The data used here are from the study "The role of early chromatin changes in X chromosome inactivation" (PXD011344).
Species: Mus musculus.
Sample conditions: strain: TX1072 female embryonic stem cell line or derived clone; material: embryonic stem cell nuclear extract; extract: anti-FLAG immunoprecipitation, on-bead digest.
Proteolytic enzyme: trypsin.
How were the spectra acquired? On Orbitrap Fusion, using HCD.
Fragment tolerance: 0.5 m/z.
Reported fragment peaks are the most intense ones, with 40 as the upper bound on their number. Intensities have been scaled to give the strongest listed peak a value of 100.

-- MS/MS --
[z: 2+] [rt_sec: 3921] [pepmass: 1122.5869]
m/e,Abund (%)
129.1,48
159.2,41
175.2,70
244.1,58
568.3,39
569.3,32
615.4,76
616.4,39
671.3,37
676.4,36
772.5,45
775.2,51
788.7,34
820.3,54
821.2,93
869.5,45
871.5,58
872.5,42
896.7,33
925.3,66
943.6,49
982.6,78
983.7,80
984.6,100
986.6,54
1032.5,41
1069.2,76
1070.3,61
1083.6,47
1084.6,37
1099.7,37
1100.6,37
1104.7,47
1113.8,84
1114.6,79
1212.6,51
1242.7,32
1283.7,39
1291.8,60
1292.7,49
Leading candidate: [-17.0265]-QIIDQDKHALLDVTPNAVDR
Posterior probability: 99%
Lower-ranked matches: none in contention
Modified residues: cyclisation to pyroglutamate on the N-terminus; Calculated mass: 2243.1546 Da; Matched intensity: 32%; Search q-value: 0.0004; From protein: Tight junction protein 1 (Tjp1, P39447); Location: 696-715; Organism: Mus musculus; Observed mass: 2243.159 Da
Annotated peaks:
y1+: 175.2
y6+: 671.3
y7+: 772.5
y14++: 775.2
y8+: 871.5
y8+ isotope: 872.5
y16++: 896.7
b8-H2O+: 943.6
y9+: 986.6
b9+: 1032.5
y10+: 1099.7
parent-H2O++: 1113.8
y11+: 1212.6
y12+: 1283.7